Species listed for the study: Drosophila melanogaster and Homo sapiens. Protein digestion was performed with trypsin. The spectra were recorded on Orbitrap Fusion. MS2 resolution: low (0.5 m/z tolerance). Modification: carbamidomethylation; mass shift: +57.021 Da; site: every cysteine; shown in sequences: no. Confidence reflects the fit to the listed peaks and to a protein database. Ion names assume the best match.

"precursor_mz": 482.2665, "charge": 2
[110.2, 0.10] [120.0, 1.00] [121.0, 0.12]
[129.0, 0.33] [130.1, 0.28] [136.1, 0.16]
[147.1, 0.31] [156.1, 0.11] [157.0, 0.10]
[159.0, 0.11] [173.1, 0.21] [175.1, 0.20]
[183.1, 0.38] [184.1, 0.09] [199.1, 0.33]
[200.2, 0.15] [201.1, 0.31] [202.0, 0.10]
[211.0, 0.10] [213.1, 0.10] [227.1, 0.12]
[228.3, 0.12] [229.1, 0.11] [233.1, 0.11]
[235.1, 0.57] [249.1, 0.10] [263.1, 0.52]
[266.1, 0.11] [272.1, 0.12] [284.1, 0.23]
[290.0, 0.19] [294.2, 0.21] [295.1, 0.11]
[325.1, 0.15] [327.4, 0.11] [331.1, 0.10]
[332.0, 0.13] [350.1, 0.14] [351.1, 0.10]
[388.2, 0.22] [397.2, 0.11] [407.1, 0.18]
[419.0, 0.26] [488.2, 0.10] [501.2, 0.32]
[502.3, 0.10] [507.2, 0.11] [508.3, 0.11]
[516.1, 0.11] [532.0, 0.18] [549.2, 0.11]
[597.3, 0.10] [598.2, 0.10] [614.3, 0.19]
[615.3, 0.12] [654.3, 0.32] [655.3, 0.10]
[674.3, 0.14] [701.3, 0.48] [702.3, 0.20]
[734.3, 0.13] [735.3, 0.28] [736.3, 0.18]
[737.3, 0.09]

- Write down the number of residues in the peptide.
  It contains 8 residues.

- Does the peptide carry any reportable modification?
  Negative.

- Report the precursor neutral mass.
  By the relation M = (m/z − 1.00728) × 2, M is 962.518 Da.

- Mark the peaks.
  [(175.1, "y(1)"), (388.2, "y(3)"), (501.2, "y(4)"), (614.3, "y(5)"), (701.3, "y(6)"), (263.1, "b(2)"), (350.1, "b(3)"), (272.1, "y(2)-NH3"), (597.3, "y(5)-NH3"), (332.0, "b(3)-H2O"), (235.1, "a(2)"), (120.0, "F immonium"), (502.3, "y(4) 13C"), (702.3, "y(6) 13C")]

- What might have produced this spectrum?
  DFSLLVNR
Confidence in the match: high, 98%

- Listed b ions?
  b2 and b3.

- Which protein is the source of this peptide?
  EG:BACR25B3.9 protein (Klp3A, Q9XZ29, Drosophila melanogaster), residues 479 to 486; it is shared, with other genes numbering 1.

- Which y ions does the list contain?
  y1, y3, y4, y5 and y6.